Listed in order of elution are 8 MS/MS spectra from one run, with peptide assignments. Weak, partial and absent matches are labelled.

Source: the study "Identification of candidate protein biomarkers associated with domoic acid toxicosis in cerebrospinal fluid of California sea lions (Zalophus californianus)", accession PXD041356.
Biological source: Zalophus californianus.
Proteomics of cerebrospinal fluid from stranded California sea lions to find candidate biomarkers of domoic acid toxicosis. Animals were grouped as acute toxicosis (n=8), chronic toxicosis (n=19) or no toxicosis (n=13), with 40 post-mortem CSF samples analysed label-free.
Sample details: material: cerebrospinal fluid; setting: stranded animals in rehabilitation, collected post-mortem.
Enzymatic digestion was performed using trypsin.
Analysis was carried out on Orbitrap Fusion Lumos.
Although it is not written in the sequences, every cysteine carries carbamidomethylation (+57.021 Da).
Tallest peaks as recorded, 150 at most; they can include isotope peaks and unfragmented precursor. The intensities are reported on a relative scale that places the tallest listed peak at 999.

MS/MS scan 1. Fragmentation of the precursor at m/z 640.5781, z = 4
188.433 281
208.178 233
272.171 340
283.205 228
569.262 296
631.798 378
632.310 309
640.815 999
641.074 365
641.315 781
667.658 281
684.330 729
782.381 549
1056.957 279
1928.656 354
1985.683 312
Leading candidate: SKDEGKPHGEGKPESLAKPEGEPR (60%)
Peak identities:
ion	m/z
y2	272.171
y6	684.330
b15 2+	782.381
y5-H2O	569.262

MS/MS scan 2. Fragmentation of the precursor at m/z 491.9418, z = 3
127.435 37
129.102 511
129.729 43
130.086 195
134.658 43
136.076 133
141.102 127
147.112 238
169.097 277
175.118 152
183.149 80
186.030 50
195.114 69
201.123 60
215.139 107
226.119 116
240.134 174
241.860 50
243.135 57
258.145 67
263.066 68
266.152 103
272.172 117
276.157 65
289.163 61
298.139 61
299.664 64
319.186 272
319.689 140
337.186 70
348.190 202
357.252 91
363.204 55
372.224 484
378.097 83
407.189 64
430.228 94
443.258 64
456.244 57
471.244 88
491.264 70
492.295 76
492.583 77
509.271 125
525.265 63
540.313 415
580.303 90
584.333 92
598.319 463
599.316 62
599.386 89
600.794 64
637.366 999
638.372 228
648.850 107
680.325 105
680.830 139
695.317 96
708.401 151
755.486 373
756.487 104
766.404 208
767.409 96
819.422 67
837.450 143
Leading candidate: TKAEPAPAAPPAPQK (99%)
Peak identities:
ion	m/z
y1	147.112
y3	372.224
y4	443.258
y5	540.313
y6	637.366
y6 2+	319.186
y7	708.401
b4	430.228
b6	598.319
b6 2+	299.664
b7 2+	348.190
b8	766.404
b9	837.450
y1-H2O	129.102
y1-NH3	130.086
y2-NH3	258.145
b5-H2O	509.271
b6-H2O	580.303
int(PA-CO)	141.102
int(PA)	169.097
int(PP)	195.114
int(PQ)	226.119
int(APA)	240.134
int(AEP)	298.139
int(PAPA)	337.186
int(PPAP)	363.204
int(PPAPQ)	491.264
y6 2+ M+1	319.689
y6 M+1	638.372
b8 M+1	767.409

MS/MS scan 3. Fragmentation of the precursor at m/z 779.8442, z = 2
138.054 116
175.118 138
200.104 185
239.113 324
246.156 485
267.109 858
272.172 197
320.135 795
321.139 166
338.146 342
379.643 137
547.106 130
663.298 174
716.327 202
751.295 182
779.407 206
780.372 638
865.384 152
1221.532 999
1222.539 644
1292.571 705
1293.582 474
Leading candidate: HEAPMQMASSQDAR (90%)
Peak identities:
ion	m/z
y1	175.118
y2	246.156
y6	663.298
y8	865.384
y11	1221.532
y12	1292.571
b2	267.109
b3	338.146
y7-H2O	716.327
b3-H2O	320.135
a2	239.113
b3-H2O M+1	321.139
y11 M+1	1222.539
y12 M+1	1293.582

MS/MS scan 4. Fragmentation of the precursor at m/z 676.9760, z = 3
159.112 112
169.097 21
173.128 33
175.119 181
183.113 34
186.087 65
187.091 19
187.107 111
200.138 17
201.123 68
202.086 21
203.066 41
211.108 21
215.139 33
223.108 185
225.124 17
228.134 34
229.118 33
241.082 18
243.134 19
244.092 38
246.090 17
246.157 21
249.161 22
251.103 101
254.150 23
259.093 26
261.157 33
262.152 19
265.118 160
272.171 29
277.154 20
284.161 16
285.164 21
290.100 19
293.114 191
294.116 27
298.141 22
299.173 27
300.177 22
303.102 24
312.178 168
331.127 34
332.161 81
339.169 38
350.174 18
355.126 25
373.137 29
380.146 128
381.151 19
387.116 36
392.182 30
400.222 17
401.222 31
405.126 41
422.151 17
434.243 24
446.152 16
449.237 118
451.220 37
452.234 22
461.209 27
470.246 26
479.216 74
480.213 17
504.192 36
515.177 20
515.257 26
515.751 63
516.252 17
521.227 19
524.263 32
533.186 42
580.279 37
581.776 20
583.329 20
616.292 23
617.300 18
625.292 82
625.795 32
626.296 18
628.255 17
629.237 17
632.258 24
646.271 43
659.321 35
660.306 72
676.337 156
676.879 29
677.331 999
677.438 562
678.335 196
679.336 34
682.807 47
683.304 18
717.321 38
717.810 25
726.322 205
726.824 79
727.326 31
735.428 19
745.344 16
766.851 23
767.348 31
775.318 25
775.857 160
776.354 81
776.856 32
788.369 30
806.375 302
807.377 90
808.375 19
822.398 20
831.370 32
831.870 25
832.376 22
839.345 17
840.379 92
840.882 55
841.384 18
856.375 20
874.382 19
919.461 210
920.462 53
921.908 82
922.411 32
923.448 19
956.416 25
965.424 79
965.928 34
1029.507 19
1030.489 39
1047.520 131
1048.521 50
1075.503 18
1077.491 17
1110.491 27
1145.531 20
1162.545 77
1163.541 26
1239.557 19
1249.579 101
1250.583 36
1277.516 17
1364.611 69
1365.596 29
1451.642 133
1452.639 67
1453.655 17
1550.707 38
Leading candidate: VSYEVSDSDQLEPMHHR (99%)
Peak identities:
ion	m/z
y1	175.119
y2	312.178
y3	449.237
y3 2+	225.124
y4	580.279
y5 2+	339.169
y6	806.375
y7	919.461
y8	1047.520
y8 2+	524.263
y9	1162.545
y9 2+	581.776
y10	1249.579
y10 2+	625.292
y11	1364.611
y11 2+	682.807
y12	1451.642
y12 2+	726.322
y13	1550.707
y13 2+	775.857
y14 2+	840.379
y15 2+	921.908
y16 2+	965.424
b2	187.107
b3	350.174
b4	479.216
y5-NH3	660.306
y6-H2O	788.369
y8-H2O	1029.507
y8-NH3	1030.489
y8-H2O 2+	515.257
y8-NH3 2+	515.751
y10-H2O 2+	616.292
y12-H2O 2+	717.321
y12-NH3 2+	717.810
y13-H2O 2+	766.851
y13-NH3 2+	767.348
y14-H2O 2+	831.370
y16-H2O 2+	956.416
b2-H2O	169.097
b3-H2O	332.161
b4-H2O	461.209
a2	159.112
a4	451.220
int(EV-CO)	201.123
int(SD)	203.066
int(EV-H2O)	211.108
int(LE-CO)	215.139
int(SY-CO)	223.108
int(EV)	229.118
int(LE)	243.134
int(DQ)	244.092
int(SY)	251.103
int(YE-CO)	265.118
int(SDS)	290.100
int(YE)	293.114
int(SDQ)	331.127
int(SYE)	380.146
int(YEV)	392.182
int(SDSD)	405.126
int(DSDQ)	446.152
int(YE) M+1	294.116
int(SYE) M+1	381.151
y8-NH3 2+ M+1	516.252
y10 2+ M+1	625.795
y10 2+ M+2	626.296
y11 2+ M+1	683.304
y12 2+ M+1	726.824
y12 2+ M+2	727.326
y13 2+ M+1	776.354
y13 2+ M+2	776.856
y6 M+1	807.377
y6 M+2	808.375
y14-H2O 2+ M+1	831.870
y14-H2O 2+ M+2	832.376
y14 2+ M+1	840.882
y14 2+ M+2	841.384
y7 M+1	920.462
y15 2+ M+1	922.411
y16 2+ M+1	965.928
y8 M+1	1048.521
y9 M+1	1163.541
y10 M+1	1250.583
y12 M+1	1452.639
y12 M+2	1453.655

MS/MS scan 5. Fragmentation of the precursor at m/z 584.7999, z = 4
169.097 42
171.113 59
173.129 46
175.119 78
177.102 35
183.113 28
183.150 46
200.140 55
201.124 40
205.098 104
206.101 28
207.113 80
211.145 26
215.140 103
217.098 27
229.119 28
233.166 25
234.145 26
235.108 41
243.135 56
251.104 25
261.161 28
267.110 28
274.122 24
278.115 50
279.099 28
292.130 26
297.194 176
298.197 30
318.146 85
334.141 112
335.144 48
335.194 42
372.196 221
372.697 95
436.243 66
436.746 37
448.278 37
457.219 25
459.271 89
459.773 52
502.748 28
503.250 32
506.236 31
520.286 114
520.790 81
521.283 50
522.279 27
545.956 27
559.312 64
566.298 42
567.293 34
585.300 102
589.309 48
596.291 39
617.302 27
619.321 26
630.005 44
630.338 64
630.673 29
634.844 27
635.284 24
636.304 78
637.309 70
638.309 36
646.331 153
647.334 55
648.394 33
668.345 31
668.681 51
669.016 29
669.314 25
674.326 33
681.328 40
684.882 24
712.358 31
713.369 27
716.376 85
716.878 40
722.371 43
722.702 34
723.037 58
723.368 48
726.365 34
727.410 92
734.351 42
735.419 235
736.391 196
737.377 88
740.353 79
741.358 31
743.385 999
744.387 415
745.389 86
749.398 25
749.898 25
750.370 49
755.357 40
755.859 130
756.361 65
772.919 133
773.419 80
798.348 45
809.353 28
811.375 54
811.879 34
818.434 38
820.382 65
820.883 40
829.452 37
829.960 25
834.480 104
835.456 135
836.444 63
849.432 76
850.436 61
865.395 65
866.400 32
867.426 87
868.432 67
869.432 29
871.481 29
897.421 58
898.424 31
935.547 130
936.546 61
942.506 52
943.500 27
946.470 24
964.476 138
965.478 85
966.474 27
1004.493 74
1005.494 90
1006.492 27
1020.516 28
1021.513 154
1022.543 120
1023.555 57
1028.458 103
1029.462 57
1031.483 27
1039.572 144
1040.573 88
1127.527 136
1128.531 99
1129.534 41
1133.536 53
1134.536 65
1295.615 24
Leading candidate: GLYDGPVHEVMVPAKPGGSAQAR (90%)
Peak identities:
ion	m/z
y1	175.119
y6	589.309
y7	646.331
y8	743.385
y8 2+	372.196
y9	871.481
y9 2+	436.243
y11	1039.572
y11 2+	520.286
y14 2+	684.882
y15 2+	749.398
y19 3+	630.005
y20 3+	668.345
b2	171.113
b19 2+	946.470
y8-NH3	726.365
y11-NH3	1022.543
int(PAK)	297.194
int(PAK) M+1	298.197
y8 2+ M+1	372.697
y9 2+ M+1	436.746
y11 2+ M+1	520.790
y19 3+ M+1	630.338
y19 3+ M+2	630.673
y7 M+1	647.334
y20 3+ M+1	668.681
y20 3+ M+2	669.016
y8 M+1	744.387
y8 M+2	745.389
y15 2+ M+1	749.898
y11 M+1	1040.573
Apparently also in the isolation window: IEYNVEHSVDYVER [z=3] - b2 243.135, y4 566.298, y5 681.328, y7 867.426, y9 1133.536

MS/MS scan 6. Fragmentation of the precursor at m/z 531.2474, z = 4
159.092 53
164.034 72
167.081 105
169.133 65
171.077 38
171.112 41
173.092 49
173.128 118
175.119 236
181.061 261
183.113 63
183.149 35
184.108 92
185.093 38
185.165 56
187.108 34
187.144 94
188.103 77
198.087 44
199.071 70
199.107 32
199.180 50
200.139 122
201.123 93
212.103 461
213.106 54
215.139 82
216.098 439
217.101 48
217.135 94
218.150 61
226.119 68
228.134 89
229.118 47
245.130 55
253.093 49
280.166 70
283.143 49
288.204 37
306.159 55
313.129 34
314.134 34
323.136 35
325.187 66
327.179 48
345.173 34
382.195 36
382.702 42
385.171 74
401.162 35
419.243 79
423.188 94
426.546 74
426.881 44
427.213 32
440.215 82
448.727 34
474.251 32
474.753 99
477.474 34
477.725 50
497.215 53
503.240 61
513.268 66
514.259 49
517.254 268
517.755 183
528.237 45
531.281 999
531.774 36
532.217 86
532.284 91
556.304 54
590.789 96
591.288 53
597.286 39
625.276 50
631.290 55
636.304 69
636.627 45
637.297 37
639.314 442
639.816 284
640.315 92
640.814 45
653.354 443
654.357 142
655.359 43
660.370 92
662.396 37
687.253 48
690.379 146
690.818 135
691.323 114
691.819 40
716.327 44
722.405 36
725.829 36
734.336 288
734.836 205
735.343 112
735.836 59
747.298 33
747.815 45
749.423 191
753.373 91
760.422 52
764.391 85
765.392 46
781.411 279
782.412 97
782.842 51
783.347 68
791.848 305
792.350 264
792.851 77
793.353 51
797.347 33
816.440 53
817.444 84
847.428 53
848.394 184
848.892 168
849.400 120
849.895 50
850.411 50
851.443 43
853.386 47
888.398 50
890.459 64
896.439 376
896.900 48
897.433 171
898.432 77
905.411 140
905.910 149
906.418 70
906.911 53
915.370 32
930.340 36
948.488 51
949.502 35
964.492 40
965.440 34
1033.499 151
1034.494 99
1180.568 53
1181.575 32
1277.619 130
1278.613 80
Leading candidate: no confident match

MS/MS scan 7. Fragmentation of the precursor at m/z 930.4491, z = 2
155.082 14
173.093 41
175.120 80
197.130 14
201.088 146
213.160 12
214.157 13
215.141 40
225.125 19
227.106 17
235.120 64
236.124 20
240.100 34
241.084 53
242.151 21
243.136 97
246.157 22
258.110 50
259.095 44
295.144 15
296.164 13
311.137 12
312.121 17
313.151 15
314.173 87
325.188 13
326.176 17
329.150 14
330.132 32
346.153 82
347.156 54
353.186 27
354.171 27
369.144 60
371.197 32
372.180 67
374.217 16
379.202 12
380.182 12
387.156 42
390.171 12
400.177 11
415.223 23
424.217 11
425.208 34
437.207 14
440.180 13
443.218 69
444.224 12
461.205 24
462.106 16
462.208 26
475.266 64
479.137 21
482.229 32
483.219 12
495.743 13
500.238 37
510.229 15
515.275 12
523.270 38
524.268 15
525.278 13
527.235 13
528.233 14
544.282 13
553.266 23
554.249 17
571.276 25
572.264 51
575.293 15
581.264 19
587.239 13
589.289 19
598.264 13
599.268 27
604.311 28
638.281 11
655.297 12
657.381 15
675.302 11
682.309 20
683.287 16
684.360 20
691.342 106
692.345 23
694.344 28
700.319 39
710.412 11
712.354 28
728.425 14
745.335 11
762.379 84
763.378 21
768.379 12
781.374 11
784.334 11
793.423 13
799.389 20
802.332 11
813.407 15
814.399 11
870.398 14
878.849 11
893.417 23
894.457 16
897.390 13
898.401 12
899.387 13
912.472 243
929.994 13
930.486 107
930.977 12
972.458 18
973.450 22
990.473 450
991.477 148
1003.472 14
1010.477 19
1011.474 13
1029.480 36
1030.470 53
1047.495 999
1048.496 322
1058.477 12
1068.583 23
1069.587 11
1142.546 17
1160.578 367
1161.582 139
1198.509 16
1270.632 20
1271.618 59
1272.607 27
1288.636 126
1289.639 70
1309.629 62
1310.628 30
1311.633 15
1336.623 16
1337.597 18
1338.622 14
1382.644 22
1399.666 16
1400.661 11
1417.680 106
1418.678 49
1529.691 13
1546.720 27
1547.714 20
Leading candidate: AELEEQLGPMASETQAR (99%)
Peak identities:
ion	m/z
y1	175.120
y2	246.157
y3	374.217
y4	475.266
y5	604.311
y6	691.342
y7	762.379
y8	893.417
y9	990.473
y9 2+	495.743
y10	1047.495
y11	1160.578
y12	1288.636
y13	1417.680
y14	1546.720
b2	201.088
b3	314.173
b4	443.218
b5	572.264
b6	700.319
b7	813.407
y9-H2O	972.458
y9-NH3	973.450
y10-H2O	1029.480
y10-NH3	1030.470
y12-H2O	1270.632
y12-NH3	1271.618
y13-H2O	1399.666
y14-NH3	1529.691
b3-H2O	296.164
b4-H2O	425.208
b5-H2O	554.249
b6-H2O	682.309
b6-NH3	683.287
a2	173.093
a4	415.223
int(GP)	155.082
int(QL-CO)	214.157
int(EL-CO)	215.141
int(EL-H2O)	225.125
int(EQ-H2O)	240.100
int(EE-H2O)	241.084
int(QL)	242.151
int(EL)	243.136
int(EQ)	258.110
int(EE)	259.095
int(EQL-H2O)	353.186
int(ELE-H2O)	354.171
int(EEQ-H2O)	369.144
int(EQL)	371.197
int(ELE)	372.180
int(EEQ)	387.156
int(LEEQ)	500.238
b4 M+1	444.224
y6 M+1	692.345
y7 M+1	763.378
y9 M+1	991.477
y10 M+1	1048.496
y11 M+1	1161.582
y12 M+1	1289.639
y13-H2O M+1	1400.661
y13 M+1	1418.678
y14 M+1	1547.714

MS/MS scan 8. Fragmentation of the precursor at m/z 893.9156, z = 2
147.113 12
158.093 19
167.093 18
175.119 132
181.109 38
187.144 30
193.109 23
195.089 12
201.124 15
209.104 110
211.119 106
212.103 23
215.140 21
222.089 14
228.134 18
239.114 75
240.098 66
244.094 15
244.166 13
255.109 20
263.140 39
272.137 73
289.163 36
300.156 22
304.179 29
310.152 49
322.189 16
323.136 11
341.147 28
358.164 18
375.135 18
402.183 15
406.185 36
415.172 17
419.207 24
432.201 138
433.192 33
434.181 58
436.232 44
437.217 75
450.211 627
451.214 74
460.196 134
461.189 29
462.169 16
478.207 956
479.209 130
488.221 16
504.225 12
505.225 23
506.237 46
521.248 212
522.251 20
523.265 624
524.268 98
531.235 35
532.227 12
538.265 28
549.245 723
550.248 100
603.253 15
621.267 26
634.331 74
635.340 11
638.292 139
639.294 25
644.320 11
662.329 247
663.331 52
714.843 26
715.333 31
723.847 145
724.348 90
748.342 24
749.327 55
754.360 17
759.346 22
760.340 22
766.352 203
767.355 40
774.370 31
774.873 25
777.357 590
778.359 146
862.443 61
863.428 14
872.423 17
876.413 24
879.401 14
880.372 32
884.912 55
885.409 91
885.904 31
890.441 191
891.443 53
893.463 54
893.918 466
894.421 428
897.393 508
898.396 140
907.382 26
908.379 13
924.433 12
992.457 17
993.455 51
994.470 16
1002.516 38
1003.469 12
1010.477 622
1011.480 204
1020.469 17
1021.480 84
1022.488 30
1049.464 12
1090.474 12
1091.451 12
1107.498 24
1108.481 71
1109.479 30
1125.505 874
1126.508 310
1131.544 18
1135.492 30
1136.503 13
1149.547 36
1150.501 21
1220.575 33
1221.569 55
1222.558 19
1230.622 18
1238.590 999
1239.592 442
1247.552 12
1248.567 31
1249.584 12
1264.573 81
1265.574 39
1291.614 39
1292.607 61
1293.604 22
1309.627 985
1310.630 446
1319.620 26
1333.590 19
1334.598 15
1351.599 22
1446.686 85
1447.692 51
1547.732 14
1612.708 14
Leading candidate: [-17.0265]-QQTHALDIMQDSFNR (99%)
Peak identities:
ion	m/z
y1	175.119
y2	289.163
y3	436.232
y4	523.265
y5	638.292
y6	766.352
y7	897.393
y8	1010.477
y9	1125.505
y10	1238.590
y11	1309.627
y12	1446.686
y12 2+	723.847
y13	1547.732
y13 2+	774.370
b2	240.098
b3	341.147
b4	478.207
b5	549.245
b6	662.329
b7	777.357
b8	890.441
b9	1021.480
b10	1149.547
b11	1264.573
b12	1351.599
b14	1612.708
y1-NH3	158.093
y2-NH3	272.137
y3-NH3	419.207
y4-NH3	506.237
y5-NH3	621.267
y6-H2O	748.342
y6-NH3	749.327
y7-NH3	880.372
y8-H2O	992.457
y8-NH3	993.455
y9-H2O	1107.498
y9-NH3	1108.481
y10-H2O	1220.575
y10-NH3	1221.569
y11-H2O	1291.614
y11-NH3	1292.607
y12-H2O 2+	714.843
y12-NH3 2+	715.333
b2-H2O	222.089
b3-H2O	323.136
b4-H2O	460.196
b5-H2O	531.235
b6-H2O	644.320
b7-H2O	759.346
b8-H2O	872.423
b9-H2O	1003.469
b11-NH3	1247.552
b12-H2O	1333.590
a2	212.103
a4	450.211
a5	521.248
a6	634.331
a8	862.443
parent-H2O 2+	884.912
parent-NH3 2+	885.409
parent 2+	893.918
int(HA-CO)	181.109
int(HA)	209.104
int(TH-CO)	211.119
int(TH)	239.114
int(QD)	244.094
int(ALD)	300.156
int(THA)	310.152
int(HAL)	322.189
int(MQD)	375.135
int(HALD)	437.217
int(MQDS)	462.169
int(DIMQ)	488.221
a4 M+1	451.214
b4 M+1	479.209
a5 M+1	522.251
y4 M+1	524.268
b5 M+1	550.248
y5 M+1	639.294
b6 M+1	663.331
y12 2+ M+1	724.348
y6 M+1	767.355
y13 2+ M+1	774.873
b7 M+1	778.359
parent-NH3 2+ M+1	885.904
b8 M+1	891.443
parent 2+ M+1	894.421
y7 M+1	898.396
y8 M+1	1011.480
b9 M+1	1022.488
y9-NH3 M+1	1109.479
y9 M+1	1126.508
y10 M+1	1239.592
b11 M+1	1265.574
y11-NH3 M+1	1293.604
y11 M+1	1310.630
b12-H2O M+1	1334.598
y12 M+1	1447.692